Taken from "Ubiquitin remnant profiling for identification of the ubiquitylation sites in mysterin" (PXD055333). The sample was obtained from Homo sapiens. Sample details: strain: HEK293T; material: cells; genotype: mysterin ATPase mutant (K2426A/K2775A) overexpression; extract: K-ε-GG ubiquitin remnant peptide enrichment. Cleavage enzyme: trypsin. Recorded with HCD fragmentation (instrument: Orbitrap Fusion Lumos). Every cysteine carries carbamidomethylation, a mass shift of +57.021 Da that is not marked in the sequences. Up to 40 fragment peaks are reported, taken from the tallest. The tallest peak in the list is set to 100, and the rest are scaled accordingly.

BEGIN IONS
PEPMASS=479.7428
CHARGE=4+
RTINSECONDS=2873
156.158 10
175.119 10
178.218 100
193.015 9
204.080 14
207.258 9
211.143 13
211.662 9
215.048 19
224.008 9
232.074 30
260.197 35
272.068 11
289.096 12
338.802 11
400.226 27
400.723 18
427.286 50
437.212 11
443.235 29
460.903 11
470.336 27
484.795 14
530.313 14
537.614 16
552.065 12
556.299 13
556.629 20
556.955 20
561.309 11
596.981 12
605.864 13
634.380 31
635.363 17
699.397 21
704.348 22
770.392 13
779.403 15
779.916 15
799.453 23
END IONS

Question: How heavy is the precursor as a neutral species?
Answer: (m/z − 1.00728) × 4 = 1914.942 Da.

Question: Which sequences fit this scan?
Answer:
1. ACQCEGK(gg)DNRIPLLK, probability 0.99

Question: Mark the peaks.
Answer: 427.286 [y7 2+] | 260.197 [y2] | 634.380 [y10 2+] | 232.074 [b2] | 470.336 [y4] | 484.795 [y8 2+] | 204.080 [a2] | 605.864 [y9 2+] | 770.392 [y12-NH3 2+]

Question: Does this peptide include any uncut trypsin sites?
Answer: The peptide has 1, after R10.

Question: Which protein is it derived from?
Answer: Lysophospholipase D GDPD1 (GDPD1, Q8N9F7), residues 123 to 137.

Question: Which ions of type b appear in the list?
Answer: b2.